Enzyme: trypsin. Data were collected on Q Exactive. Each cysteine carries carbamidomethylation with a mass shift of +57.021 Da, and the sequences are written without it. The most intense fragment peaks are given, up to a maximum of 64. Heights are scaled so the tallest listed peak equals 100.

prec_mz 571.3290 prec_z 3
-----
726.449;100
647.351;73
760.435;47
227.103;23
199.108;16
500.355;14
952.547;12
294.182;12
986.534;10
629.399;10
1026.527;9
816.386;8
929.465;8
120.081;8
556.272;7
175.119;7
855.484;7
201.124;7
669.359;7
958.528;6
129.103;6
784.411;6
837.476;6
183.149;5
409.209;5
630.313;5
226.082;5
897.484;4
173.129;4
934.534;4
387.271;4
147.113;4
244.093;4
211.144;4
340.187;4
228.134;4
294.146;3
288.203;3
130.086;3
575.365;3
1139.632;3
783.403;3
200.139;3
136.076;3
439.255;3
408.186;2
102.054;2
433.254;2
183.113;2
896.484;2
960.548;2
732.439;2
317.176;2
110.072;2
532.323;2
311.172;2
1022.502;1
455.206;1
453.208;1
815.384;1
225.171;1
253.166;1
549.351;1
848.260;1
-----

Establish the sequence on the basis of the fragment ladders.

The precursor ion at m/z 571.3290 carries charge 3+, so its neutral mass is 1710.965 Da.

We read the y series from the C-terminus, starting from water plus a proton (19.018):
y1 175.119: +156.101 = R
y2 288.203: +113.084 = L/I
y3 387.271: +99.068 = V
y4 500.355: +113.084 = L/I
y5 629.399: +129.044 = E
y6 726.449: +97.050 = P
y8 952.547: +226.098 = perhaps E + P (order unknown)
Last y ion to MH+: 759.43 = an unread stretch

b series read N-terminus first; origin at a proton (1.007):
b 433.254: +432.247 = an unread stretch
b 532.323: +99.069 = V
b 647.351: +115.028 = D
b 760.435: +113.084 = L/I
b 986.534: +226.099 = perhaps E + P (order unknown)

These singly charged ions give only part of the sequence: [432.247 Da]VDL[226.099 Da]PELVLR. I and L are not distinguished.

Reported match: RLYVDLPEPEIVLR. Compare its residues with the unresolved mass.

RLY accounts for the 432.247 gap (calc. 432.249).
PE accounts for the 226.099 gap (calc. 226.095).
Its calculated mass is 1710.967 Da, and the precursor gives 1710.965.

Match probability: 99%
Peaks accounted for: 175.119 is y1; 288.203 is y2; 387.271 is y3; 500.355 is y4; 629.399 is y5; 726.449 is y6; 952.547 is y8; 433.254 is b3; 532.323 is b4; 647.351 is b5; 760.435 is b6; 986.534 is b8; 837.476 is y7-18; 934.534 is y8-18; 253.166 is b2-17; 732.439 is a6; 183.149 is int. LP-28; 199.108 is int. PE-28; 211.144 is int. LP; 227.103 is int. PE; 340.187 is int. LPE; 439.255 is int. PEIV; 102.054 is Imm-E; 136.076 is Imm-Y
Further peaks fit a co-eluting peptide: ENLNIFDFK [z=2] - 147.113 is y1; 244.093 is b2; 294.182 is y2; 409.209 is y3; 556.272 is y4; 669.359 is y5; 783.403 is y6; 896.484 is y7